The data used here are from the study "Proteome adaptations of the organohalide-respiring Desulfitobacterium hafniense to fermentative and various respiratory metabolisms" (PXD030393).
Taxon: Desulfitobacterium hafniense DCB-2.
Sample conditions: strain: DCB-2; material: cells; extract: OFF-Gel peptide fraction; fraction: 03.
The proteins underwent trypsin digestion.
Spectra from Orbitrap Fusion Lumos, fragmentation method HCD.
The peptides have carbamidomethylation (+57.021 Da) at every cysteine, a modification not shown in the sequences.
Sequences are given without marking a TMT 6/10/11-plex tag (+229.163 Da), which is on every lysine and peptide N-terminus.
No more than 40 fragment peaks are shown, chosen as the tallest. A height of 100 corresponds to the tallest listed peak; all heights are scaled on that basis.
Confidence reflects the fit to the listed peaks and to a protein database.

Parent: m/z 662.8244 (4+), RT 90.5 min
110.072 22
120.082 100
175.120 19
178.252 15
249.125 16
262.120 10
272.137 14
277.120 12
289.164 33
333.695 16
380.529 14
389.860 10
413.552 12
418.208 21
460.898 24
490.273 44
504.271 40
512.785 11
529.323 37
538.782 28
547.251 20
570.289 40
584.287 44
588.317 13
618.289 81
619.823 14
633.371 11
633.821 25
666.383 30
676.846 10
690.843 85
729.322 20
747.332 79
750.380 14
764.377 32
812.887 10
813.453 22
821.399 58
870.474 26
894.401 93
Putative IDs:
* VAEHFGHCVNFNIFEAEENR: 99%
Molecular formula: C114[13C]4H171N32[15N]O35S; Precursor mass error: +9.2 ppm; Backbone bonds with an ion: 17 of 19; From protein: Dinitrogenase iron-molybdenum cofactor biosynthesis protein (Dhaf_1986, B8FRB1); Neutral mass: 2647.268 Da
Assigned peaks:
110.072,H immonium
120.082,F immonium
175.120,y1+
249.125,internal FE-CO
262.120,internal NF
272.137,y2-NH3+
277.120,internal FE
289.164,y2+
333.695,b4++
389.860,b8+++
418.208,y3+
460.898,b10+++
504.271,b7++
529.323,b3+
547.251,y4+
584.287,b8++
618.289,y5+
633.821,b9++
666.383,b4+
690.843,b10++
729.322,y6-H2O+
747.332,y6+
764.377,b11++
812.887,b12-NH3++
813.453,b5+
821.399,b12++
870.474,b6+
894.401,y7+